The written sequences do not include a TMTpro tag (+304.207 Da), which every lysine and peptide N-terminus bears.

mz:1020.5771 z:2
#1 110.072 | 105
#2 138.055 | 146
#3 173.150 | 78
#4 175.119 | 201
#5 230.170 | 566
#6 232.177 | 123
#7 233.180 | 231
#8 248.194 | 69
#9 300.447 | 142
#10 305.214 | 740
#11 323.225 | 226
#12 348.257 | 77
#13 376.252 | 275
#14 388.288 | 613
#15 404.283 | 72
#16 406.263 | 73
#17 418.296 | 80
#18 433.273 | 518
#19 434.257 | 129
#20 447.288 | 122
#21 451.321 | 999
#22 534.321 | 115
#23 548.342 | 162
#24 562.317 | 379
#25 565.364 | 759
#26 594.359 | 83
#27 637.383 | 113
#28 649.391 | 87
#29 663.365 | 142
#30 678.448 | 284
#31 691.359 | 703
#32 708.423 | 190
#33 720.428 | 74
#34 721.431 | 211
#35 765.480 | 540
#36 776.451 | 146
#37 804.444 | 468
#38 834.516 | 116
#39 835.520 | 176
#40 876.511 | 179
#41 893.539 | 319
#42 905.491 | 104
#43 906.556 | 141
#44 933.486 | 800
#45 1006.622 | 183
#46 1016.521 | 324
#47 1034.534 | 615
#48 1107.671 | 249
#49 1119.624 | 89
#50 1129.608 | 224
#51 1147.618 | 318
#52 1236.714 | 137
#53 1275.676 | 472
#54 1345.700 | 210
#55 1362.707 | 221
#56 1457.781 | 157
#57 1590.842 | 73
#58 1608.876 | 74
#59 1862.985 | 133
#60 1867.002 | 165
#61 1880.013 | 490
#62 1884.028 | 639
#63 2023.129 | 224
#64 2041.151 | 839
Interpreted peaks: 305.214 [tag ion] | 433.273 [b(1)] | 451.321 [y(1)] | 534.321 [a(2)] | 548.342 [y(2)-NH3] | 562.317 [b(2)] | 565.364 [y(2)] | 663.365 [a(3)] | 678.448 [y(3)] | 691.359 [b(3)] | 765.480 [y(4)] | 776.451 [a(4)] | 804.444 [b(4)] | 876.511 [y(5)-NH3] | 893.539 [y(5)] | 905.491 [a(5)] | 933.486 [b(5)] | 1006.622 [y(6)] | 1016.521 [b(6)-H2O] | 1034.534 [b(6)] | 1107.671 [y(7)] | 1119.624 [a(7)] | 1129.608 [b(7)-H2O] | 1147.618 [b(7)] | 1236.714 [y(8)] | 1275.676 [b(8)] | 1362.707 [b(9)] | 1457.781 [b(10)-H2O]
Proposed sequence: QEELETLQSINK, probability 99%
Precursor mass error: +0.0 ppm
Explained intensity: 58%
Bond coverage: 11 of 11
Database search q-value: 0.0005
Protein match: Calcium-binding and coiled-coil domain-containing protein 2 (CALCOCO2, Q13137)
Position in protein: 181-192
Protein's organism: Homo sapiens
Observed mass: 2039.140 Da

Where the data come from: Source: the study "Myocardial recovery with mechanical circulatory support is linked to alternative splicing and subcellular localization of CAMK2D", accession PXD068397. Sampled organism(s): Homo sapiens. The proteins were cleaved with trypsin. Run on Q Exactive HF-X. These are deconvoluted peaks, so an ion of higher charge, the precursor included, can appear at its 1+ m/z.